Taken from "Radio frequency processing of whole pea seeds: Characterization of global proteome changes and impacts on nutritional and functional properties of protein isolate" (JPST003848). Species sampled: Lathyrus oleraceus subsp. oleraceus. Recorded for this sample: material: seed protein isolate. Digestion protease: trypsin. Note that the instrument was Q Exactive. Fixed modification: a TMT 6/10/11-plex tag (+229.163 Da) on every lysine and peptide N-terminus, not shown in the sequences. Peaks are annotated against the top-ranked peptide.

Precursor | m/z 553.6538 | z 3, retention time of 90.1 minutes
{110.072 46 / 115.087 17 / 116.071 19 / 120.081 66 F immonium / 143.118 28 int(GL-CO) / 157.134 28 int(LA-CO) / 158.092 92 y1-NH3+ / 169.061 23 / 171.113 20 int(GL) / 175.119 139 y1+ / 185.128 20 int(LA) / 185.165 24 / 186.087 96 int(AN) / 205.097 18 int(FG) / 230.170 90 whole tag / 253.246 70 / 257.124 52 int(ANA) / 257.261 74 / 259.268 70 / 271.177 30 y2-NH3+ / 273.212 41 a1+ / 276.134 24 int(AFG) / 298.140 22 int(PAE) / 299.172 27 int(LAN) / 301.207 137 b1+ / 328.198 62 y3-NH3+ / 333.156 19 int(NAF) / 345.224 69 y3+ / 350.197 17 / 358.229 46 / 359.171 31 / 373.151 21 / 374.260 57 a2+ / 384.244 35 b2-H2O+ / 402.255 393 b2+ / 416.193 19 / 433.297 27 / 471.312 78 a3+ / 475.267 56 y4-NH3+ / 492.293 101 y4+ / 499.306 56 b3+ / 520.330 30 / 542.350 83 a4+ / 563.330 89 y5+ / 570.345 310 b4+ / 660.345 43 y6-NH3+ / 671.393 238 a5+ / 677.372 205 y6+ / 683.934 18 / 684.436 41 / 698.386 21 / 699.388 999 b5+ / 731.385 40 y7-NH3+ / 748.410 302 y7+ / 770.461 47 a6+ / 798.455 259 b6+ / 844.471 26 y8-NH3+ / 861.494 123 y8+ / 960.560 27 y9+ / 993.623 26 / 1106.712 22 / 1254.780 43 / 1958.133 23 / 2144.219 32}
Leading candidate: ATPAEVLANAFGLR
Confidence: confident, 99%
PTMs: only the fixed ones
Intensity explained: 86%
Measured neutral mass: 1657.940 Da
Order taken from the database: G12-L13